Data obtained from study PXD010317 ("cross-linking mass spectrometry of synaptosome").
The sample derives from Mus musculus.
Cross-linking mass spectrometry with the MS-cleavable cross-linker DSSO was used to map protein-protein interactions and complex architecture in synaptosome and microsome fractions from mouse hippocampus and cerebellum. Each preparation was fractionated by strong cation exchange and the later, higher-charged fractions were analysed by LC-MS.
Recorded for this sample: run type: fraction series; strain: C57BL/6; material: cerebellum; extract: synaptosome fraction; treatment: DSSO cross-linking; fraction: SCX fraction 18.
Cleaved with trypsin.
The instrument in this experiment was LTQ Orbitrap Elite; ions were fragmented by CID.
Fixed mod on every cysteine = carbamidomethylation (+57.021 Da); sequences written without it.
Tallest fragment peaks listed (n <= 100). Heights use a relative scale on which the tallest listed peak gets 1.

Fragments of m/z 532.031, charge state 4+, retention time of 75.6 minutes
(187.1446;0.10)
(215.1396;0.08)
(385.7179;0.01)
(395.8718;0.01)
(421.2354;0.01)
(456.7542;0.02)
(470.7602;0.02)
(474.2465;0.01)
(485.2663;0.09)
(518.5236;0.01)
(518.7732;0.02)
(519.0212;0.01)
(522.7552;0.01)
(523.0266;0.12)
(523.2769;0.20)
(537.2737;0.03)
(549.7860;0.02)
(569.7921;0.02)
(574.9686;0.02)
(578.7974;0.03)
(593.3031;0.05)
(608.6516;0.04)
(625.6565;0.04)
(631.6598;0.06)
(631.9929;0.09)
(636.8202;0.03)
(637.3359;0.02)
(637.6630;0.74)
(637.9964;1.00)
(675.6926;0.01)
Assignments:
  385.7179 y7(2+)
  421.2354 y8(2+) +A
  456.7542 y9(2+) +A
  485.2663 y10(2+) +G
  549.7860 y11(2+) +E
  593.3031 y12(2+) +S
  395.8718 y12(3+)
  636.8202 y13(2+) +S
  537.2737 y16(3+) +SHL
  574.9686 y17(3+) +L
  608.6516 y18(3+) +T
  637.6630 y19(3+) +S
  215.1396 b2 +TL
  470.7602 b9(2+)
  578.7974 b11(2+) +SE
  569.7921 b11-18(2+)
  187.1446 a2
  637.9964 y19(3+) M+1
Candidate: TLSTLSHLSSEGAAPDRGGLR
Est. probability: 0.99
Mods: none
Elemental formula: C88H149N29O32
Calculated mass: 2124.0923 Da
Observed mass: 2124.095 Da